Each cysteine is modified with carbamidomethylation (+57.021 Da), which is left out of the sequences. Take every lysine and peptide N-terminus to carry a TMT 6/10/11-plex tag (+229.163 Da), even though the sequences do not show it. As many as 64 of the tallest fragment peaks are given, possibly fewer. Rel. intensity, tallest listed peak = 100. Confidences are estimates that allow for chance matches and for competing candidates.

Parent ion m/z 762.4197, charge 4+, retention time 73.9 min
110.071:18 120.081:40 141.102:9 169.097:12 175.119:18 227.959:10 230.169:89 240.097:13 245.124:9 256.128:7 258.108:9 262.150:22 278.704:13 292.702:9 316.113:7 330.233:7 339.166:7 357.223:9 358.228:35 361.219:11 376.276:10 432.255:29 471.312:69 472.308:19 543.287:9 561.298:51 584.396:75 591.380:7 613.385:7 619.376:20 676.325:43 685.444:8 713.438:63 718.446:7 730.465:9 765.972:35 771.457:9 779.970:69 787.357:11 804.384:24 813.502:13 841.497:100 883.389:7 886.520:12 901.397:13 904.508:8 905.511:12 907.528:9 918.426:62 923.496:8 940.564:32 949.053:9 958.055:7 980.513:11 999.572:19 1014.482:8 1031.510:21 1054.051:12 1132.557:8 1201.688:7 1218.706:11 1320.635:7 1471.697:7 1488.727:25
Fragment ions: 175.119 [y1], 262.150 [y2], 361.219 [y3], 432.255 [y4], 561.298 [y5], 676.325 [y6], 804.384 [y7], 918.426 [y8], 1031.510 [y9], 1132.557 [y10], 1320.635 [y12], 1488.727 [y14], 923.496 [y15++], 980.513 [y16++], 1054.051 [y17++], 358.228 [b1], 471.312 [b2], 584.396 [b3], 713.438 [b4], 841.497 [b5], 940.564 [b6], 779.970 [b9++], 907.528 [b12++], 958.055 [b13++], 245.124 [y2-NH3], 543.287 [y5-H2O], 787.357 [y7-NH3], 901.397 [y8-NH3], 1014.482 [y9-NH3], 1471.697 [y14-NH3], 771.457 [b9-NH3++], 949.053 [b13-H2O++], 999.572 [b14-H2O++], 330.233 [a1], 685.444 [a4], 813.502 [a5], 141.102 [internal-PA-CO], 169.097 [internal-PA], 240.097 [internal-EQ-H2O], 256.128 [internal-PAS], 258.108 [internal-EQ], 316.113 [internal-DEA], 472.308 [internal-NK], 613.385 [internal-KPAS], 619.376 [internal-FNK], 718.446 [internal-VFNK], 120.081 [immonium F], 230.169 [cleaved tag]
Possible sequences: {"QLIEQVFNKPASTTLNQDEAVSR": 0.99}
Molecular formula: C127[13C]8H222N34[15N]2O43 | Calculated monoisotopic mass: 3045.6501 Da | Precursor error: -0.1 ppm | From protein: Hsc70Cb, isoform G (Hsp110, M9MSL3) | Residues: 349-371

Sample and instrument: The sample originates from Drosophila melanogaster. Sample conditions: material: embryos; time: 18-24 h after egg laying; extract: anti-HA immunoprecipitation; mixed conditions: BRWD3-HA IP and Oregon-R control IP, 3 replicates each. Protease: trypsin. Mass spectrometer: Orbitrap Fusion. Fragmentation method: HCD.